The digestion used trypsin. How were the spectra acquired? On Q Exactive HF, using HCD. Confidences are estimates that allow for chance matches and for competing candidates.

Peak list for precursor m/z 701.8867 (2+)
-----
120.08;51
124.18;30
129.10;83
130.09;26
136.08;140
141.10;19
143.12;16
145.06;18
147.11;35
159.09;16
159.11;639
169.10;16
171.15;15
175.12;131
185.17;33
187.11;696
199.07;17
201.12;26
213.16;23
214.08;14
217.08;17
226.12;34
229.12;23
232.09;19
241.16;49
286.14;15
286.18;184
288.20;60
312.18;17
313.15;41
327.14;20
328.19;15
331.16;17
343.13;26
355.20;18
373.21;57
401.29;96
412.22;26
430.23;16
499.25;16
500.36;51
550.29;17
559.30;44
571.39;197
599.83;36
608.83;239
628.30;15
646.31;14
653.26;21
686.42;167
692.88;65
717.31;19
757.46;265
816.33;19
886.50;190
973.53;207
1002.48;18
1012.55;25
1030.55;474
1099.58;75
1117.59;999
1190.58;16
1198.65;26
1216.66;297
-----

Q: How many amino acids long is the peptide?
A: 14 residues in total.

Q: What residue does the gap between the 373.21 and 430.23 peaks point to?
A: Measured gap 57.02 versus residue mass 57.02: a match to glycine (G).

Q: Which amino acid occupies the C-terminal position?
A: That is arginine (R).

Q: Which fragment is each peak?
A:
145.06,internal SG
159.11,a2
169.10,b2-18
175.12,y1
185.17,internal VI-28
187.11,b2
199.07,internal SE-18
213.16,internal VI
214.08,internal SGS-18
217.08,internal SE
232.09,internal SGS
286.14,internal DAV
286.18,b3
288.20,y2
331.16,internal VSGS
355.20,b4-18
373.21,b4
401.29,y3
412.22,b5-18
430.23,b5
499.25,b6-18
500.36,y4
550.29,y11-18^2+
559.30,y11^2+
571.39,y5
599.83,y12-18^2+
608.83,y12^2+
628.30,b7-18
646.31,b7
686.42,y6
692.88,prec-18^2+
757.46,y7
886.50,y8
973.53,y9
1002.48,b11
1012.55,y10-18
1030.55,y10
1099.58,y11-18
1117.59,y11
1198.65,y12-18
1216.66,y12

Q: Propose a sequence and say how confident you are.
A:
  SVVSGSEADAVILR, 99%

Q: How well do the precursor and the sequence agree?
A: m/z calculated: 701.8805. Resulting error: +8.9 ppm.

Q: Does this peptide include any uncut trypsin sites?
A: Missed sites: 0.

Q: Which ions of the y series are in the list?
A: y1, y2, y3, y4, y5, y6, y7, y8, y9, y10, y11 and y12.

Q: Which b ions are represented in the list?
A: b2, b3, b4, b5, b7 and b11.